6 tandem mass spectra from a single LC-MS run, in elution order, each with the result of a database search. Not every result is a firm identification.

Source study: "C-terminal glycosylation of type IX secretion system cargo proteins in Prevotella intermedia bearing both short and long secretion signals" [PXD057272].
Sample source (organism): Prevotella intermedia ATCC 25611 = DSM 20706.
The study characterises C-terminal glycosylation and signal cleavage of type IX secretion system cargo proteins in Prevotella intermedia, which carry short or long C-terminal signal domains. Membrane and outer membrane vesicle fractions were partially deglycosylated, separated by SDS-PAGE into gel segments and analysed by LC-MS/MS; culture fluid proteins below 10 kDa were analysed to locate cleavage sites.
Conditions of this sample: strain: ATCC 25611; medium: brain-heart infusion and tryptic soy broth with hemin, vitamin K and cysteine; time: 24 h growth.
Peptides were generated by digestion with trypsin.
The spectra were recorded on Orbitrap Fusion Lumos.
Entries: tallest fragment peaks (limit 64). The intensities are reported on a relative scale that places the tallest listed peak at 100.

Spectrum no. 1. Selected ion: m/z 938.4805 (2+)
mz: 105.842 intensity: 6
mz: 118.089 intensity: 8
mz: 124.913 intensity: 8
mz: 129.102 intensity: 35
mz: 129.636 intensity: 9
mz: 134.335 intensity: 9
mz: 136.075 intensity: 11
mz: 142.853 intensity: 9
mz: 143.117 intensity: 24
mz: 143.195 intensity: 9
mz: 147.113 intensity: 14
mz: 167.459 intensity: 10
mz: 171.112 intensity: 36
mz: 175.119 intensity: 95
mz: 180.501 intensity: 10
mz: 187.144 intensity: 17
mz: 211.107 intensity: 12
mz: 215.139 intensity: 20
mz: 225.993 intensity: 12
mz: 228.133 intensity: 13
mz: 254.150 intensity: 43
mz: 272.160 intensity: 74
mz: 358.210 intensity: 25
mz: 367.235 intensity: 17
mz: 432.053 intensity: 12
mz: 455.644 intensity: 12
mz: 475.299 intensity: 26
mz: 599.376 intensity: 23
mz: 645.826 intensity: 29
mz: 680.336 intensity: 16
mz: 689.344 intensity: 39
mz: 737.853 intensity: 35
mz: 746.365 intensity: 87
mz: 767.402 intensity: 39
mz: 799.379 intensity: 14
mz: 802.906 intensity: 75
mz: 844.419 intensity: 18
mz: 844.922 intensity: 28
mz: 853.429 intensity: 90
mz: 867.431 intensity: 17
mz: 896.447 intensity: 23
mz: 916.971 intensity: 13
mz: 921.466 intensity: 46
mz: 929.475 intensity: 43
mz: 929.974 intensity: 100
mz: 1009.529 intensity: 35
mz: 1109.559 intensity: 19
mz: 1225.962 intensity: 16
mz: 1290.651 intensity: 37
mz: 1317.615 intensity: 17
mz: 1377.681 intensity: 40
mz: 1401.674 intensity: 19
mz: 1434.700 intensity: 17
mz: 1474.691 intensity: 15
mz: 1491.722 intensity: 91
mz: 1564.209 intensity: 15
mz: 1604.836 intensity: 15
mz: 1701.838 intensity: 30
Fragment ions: 175.119 is y1 | 475.299 is y4 | 767.402 is y6 | 896.447 is y7 | 1009.529 is y8 | 1290.651 is y10 | 645.826 is y10^2 | 1377.681 is y11 | 689.344 is y11^2 | 1491.722 is y12 | 746.365 is y12^2 | 802.906 is y13^2 | 853.429 is y14^2 | 171.112 is b2 | 272.160 is b3 | 867.431 is b8 | 1109.559 is b10 | 1401.674 is b12 | 1701.838 is b15 | 680.336 is y11-18^2 | 1474.691 is y12-17 | 737.853 is y12-17^2 | 844.419 is y14-18^2 | 844.922 is y14-17^2 | 254.150 is b3-18 | 367.235 is b4-18 | 143.117 is a2 | 929.475 is prec-18^2 | 929.974 is prec-17^2 | 187.144 is internal IT-28 | 215.139 is internal IT | 228.133 is internal IN | 136.075 is imm. Y
Assignment: GITINSSH[+57.0215]IEYETAKR - 0.75

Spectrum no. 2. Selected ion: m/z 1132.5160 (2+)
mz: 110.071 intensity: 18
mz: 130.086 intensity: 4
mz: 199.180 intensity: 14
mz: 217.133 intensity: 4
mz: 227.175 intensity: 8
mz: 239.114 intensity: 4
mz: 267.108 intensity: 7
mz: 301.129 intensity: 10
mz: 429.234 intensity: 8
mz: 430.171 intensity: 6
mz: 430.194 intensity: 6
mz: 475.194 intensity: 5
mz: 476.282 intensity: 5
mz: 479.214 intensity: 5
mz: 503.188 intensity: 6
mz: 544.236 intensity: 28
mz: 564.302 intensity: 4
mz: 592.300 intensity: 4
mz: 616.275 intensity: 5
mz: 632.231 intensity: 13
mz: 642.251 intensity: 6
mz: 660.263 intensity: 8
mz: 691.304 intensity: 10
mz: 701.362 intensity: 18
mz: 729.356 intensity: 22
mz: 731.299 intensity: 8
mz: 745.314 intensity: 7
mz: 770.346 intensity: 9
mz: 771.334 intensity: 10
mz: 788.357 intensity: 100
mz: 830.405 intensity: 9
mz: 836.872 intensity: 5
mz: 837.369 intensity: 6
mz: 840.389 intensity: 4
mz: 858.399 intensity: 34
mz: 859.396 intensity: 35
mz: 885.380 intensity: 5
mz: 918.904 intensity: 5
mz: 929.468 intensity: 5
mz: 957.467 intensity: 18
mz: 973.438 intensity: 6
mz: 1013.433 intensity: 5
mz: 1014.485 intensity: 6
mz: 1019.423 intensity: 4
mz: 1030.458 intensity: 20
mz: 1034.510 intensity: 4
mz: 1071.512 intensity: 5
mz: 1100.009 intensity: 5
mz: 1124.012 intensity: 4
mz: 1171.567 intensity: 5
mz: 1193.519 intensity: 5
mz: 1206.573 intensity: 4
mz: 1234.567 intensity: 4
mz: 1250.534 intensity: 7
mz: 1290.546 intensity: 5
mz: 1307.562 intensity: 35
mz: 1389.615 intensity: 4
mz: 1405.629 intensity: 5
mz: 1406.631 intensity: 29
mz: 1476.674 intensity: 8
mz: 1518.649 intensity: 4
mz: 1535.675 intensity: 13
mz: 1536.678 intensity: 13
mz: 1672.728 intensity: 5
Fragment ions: 430.194 is y4 | 544.236 is y5 | 691.304 is y6 | 788.357 is y7 | 859.396 is y8 | 973.438 is y9 | 1030.458 is y10 | 1193.519 is y11 | 1250.534 is y12 | 1307.562 is y13 | 1406.631 is y14 | 1535.675 is y15 | 1672.728 is y16 | 836.872 is y16^2 | 1019.423 is y19^2 | 227.175 is b2 | 429.234 is b4 | 592.300 is b5 | 729.356 is b6 | 858.399 is b7 | 957.467 is b8 | 1014.485 is b9 | 1071.512 is b10 | 1234.567 is b11 | 1405.629 is b13 | 1476.674 is b14 | 130.086 is y1-17 | 770.346 is y7-18 | 771.334 is y7-17 | 1013.433 is y10-17 | 1290.546 is y13-17 | 1389.615 is y14-17 | 1518.649 is y15-17 | 840.389 is b7-18 | 199.180 is a2 | 564.302 is a5 | 701.362 is a6 | 830.405 is a7 | 929.468 is a8 | 1206.573 is a11 | 1124.012 is prec-17^2 | 239.114 is internal HE-28 | 267.108 is internal HE | 301.129 is internal YH | 430.171 is internal YHE | 479.214 is internal ISDY | 503.188 is internal SDYH | 642.251 is internal PFNN[-17.0265]GE | 110.071 is imm. H | 837.369 is y16^2+i | 1536.678 is y15+i
Assignment: LISDYHEVGGYGNAPFNN[-17.0265]GEK - 0.70

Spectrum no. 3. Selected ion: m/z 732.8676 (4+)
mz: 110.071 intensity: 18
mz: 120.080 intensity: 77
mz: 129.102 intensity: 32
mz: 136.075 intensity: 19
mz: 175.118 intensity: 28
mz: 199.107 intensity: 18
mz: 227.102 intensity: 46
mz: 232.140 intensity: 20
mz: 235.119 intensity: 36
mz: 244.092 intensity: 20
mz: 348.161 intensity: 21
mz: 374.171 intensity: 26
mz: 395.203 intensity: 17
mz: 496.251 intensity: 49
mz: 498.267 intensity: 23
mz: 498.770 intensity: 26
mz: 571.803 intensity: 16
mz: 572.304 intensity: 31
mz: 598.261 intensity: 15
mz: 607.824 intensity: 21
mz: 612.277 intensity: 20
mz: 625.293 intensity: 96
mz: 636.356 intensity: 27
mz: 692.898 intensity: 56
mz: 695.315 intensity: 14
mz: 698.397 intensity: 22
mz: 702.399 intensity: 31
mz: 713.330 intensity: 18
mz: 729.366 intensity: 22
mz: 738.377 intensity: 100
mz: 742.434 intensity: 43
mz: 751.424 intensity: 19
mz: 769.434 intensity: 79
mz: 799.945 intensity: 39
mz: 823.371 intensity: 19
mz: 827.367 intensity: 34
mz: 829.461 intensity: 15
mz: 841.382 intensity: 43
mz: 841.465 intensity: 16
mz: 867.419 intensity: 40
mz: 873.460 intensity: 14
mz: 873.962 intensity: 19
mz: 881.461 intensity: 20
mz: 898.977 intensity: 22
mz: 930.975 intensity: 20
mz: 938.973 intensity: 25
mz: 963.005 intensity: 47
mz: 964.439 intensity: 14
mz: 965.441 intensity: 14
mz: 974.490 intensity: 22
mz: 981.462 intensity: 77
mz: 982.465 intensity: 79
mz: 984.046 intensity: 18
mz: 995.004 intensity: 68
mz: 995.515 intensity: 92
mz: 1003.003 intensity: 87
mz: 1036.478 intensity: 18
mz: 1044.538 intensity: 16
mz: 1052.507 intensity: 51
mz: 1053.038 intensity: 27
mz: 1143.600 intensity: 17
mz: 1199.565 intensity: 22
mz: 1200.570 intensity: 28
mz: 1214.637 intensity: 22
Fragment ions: 175.118 is y1 | 702.399 is y5 | 636.356 is y10^2 | 692.898 is y11^2 | 742.434 is y12^2 | 799.945 is y13^2 | 873.460 is y14^2 | 930.975 is y15^2 | 995.004 is y17^2 | 1044.538 is y18^2 | 235.119 is b2 | 612.277 is b5 | 713.330 is b6 | 841.382 is b7 | 841.465 is y14-64^2 | 898.977 is y15-64^2 | 963.005 is y17-64^2 | 695.315 is b6-18 | 348.161 is b6-18^2 | 823.371 is b7-18 | 244.092 is internal GAD | 110.071 is imm. H | 120.080 is imm. F | 873.962 is y14^2+i | 995.515 is y17^2+i
Assignment: HPSE[+14.0157]FTQVGADM[+15.9949]DVIVLEIDKENRR - 0.85
Mods: methylation on E4 and oxidation on M12
Error: -1.2 ppm
Cleavages seen: 13 of 24
Residues the ladder does not order: H1-P2, S3-F5, G9-A10, V16-D20, K21-R24

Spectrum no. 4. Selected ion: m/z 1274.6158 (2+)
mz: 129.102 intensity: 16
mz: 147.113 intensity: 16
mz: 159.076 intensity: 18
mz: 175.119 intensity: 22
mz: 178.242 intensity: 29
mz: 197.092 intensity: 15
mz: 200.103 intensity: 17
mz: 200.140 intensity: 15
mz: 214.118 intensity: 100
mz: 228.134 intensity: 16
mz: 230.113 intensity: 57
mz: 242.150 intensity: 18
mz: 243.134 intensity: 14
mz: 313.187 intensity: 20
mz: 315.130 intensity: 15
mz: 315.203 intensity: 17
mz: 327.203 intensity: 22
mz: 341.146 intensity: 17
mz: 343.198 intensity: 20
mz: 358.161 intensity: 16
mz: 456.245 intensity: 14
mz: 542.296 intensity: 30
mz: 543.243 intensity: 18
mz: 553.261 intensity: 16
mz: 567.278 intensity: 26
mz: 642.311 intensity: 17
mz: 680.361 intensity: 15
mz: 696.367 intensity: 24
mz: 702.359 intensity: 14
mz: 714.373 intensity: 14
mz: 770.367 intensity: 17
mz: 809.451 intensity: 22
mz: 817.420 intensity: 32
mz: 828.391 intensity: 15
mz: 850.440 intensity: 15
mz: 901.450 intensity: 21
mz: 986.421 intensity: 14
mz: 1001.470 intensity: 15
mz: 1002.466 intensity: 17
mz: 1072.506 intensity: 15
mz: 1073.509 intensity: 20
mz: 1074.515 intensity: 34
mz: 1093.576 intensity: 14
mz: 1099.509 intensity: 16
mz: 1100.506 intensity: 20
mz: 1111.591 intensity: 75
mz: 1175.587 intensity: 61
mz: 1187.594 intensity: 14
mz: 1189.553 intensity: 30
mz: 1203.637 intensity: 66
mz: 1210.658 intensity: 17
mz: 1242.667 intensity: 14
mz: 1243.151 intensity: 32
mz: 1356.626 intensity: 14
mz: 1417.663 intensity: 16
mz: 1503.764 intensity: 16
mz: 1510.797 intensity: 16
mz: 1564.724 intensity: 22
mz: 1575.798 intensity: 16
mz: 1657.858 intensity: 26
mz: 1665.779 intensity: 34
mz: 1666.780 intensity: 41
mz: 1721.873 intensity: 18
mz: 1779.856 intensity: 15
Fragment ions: 147.113 is y1 | 567.278 is y4 | 680.361 is y5 | 817.420 is y6 | 1074.515 is y8 | 1189.553 is y9 | 1417.663 is y11 | 1564.724 is y12 | 1665.779 is y13 | 214.118 is b2 | 327.203 is b3 | 456.245 is b4 | 642.311 is b6 | 770.367 is b7 | 129.102 is y1-18 | 197.092 is b2-17 | 553.261 is b5-18 | 313.187 is internal AQI | 315.130 is internal DAQ | 343.198 is internal QIT | 358.161 is internal IED | 1666.780 is y13+i
Assignment: VNIEDAQITFEVDEQHIE[+14.0157]NYK - 0.85
Mods: methylation on E18
Error: +1.6 ppm
Cleavages seen: 14 of 20
Protein match: Large ribosomal subunit protein uL6 (rplF, A0A2A6EDS4)
Residues the ladder does not order: V1-N2, D5-A6, E11-V12, E14-Q15, E18-Y20

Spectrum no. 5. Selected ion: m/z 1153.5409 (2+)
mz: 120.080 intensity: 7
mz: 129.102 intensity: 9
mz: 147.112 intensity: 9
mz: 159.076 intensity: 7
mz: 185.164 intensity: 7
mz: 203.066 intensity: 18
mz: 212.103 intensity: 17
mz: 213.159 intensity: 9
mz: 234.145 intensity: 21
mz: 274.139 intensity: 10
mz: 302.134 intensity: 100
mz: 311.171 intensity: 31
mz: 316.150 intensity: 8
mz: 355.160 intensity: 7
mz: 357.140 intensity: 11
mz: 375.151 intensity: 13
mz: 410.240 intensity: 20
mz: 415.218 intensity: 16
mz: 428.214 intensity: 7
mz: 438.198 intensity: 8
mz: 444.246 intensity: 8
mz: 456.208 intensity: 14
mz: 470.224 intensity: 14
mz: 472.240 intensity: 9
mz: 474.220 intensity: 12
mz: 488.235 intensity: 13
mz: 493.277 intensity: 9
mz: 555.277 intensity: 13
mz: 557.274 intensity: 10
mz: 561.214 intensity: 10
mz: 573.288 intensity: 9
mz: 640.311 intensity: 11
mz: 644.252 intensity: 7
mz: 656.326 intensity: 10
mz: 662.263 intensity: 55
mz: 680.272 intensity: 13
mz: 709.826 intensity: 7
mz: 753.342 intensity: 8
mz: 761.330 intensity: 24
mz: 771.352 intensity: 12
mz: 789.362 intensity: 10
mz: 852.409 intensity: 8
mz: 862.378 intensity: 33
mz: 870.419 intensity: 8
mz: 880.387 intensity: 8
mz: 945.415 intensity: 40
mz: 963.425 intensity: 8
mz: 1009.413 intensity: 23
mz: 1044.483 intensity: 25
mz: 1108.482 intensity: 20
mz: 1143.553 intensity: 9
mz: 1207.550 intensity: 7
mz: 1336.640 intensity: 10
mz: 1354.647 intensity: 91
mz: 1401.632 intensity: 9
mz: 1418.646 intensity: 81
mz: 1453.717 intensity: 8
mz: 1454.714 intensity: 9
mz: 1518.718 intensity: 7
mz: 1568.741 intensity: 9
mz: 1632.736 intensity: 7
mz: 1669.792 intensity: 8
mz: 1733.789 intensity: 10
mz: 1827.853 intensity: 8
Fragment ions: no ion series assigned
Assignment: not identified

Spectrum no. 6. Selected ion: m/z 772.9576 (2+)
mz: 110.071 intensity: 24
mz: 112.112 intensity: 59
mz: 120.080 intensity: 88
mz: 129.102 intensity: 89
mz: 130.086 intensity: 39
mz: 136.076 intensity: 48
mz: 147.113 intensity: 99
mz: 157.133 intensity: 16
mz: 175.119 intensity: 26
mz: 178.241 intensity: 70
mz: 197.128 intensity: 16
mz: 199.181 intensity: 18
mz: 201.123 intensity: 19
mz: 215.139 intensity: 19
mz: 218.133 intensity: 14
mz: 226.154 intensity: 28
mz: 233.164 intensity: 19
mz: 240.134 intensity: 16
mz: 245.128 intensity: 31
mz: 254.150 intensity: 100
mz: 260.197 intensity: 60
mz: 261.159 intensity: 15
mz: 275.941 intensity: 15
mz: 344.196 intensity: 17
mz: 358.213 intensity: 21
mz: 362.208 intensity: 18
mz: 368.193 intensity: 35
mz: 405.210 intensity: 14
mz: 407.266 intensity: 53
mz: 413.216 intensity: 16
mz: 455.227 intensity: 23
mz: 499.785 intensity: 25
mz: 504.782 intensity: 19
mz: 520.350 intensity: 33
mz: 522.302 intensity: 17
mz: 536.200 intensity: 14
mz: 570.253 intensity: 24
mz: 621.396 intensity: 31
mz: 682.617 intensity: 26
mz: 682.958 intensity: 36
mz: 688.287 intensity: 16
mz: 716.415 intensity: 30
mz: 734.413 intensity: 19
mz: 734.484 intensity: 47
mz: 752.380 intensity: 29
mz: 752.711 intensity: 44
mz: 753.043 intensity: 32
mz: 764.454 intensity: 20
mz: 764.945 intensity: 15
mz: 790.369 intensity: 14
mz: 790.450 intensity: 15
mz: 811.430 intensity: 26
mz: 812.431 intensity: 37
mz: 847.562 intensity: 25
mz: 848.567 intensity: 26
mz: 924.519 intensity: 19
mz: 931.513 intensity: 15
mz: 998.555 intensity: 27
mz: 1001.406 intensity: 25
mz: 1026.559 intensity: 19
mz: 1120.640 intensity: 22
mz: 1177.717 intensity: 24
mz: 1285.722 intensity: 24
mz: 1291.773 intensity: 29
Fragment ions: 147.113 is y1 | 260.197 is y2 | 407.266 is y3 | 520.350 is y4 | 621.396 is y5 | 734.484 is y6 | 847.562 is y7 | 1177.717 is y10 | 1291.773 is y11 | 254.150 is b2 | 368.193 is b3 | 455.227 is b4 | 570.253 is b5 | 811.430 is b7 | 924.519 is b8 | 1285.722 is b11 | 129.102 is y1-18 | 130.086 is y1-17 | 1120.640 is b10-18 | 112.112 is a1 | 226.154 is a2 | 197.128 is internal IT-18 | 215.139 is internal IT | 233.164 is internal LF-28 | 261.159 is internal LF | 344.196 is internal TLF-18 | 362.208 is internal TLF | 120.080 is imm. F | 848.567 is y7+i
Assignment: [+26.0157]-INNSDKIITLFIK - 0.80